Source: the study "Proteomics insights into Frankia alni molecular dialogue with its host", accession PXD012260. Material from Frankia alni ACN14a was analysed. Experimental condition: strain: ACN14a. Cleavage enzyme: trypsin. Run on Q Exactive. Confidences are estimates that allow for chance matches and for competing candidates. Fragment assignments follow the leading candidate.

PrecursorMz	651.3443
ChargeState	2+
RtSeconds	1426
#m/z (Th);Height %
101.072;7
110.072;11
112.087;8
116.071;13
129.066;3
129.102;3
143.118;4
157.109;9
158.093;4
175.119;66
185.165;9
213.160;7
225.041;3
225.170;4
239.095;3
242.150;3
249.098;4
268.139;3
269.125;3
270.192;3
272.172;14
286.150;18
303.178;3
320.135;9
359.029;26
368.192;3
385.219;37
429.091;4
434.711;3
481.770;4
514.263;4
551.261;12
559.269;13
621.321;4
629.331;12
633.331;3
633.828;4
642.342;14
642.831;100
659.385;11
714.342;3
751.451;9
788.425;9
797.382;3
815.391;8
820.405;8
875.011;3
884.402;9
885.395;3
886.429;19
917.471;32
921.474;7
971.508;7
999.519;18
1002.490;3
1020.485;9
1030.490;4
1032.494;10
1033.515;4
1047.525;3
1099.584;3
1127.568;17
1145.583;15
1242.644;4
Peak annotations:
175.119,y1
303.178,y2
659.385,y6
788.425,y7
917.471,y8
1032.494,y9
1145.583,y10
270.192,b2
385.219,b3
514.263,b4
714.342,b6
815.391,b7
886.429,b8
999.519,b9
1127.568,b10
157.109,y1-18
158.093,y1-17
286.150,y2-17
368.192,b3-17
797.382,b7-18
434.711,b8-18^2+
642.342,p-18^2+
642.831,p-17^2+
242.150,internal-LQ
101.072,Q immonium
112.087,R-17 immonium
Candidate peptides:
#1 RLDEEATALQR, 99%
Modified residues: none
Formula: C53H92N18O20
Calculated monoisotopic mass: 1300.6735 Da
Mass error: +0.4 ppm
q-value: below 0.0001
Source protein: 2-oxoisovalerate dehydrogenase subunit alpha (FRAAL4280, Q0RHV1)
Taxon: Frankia alni
Residues the ladder does not order: none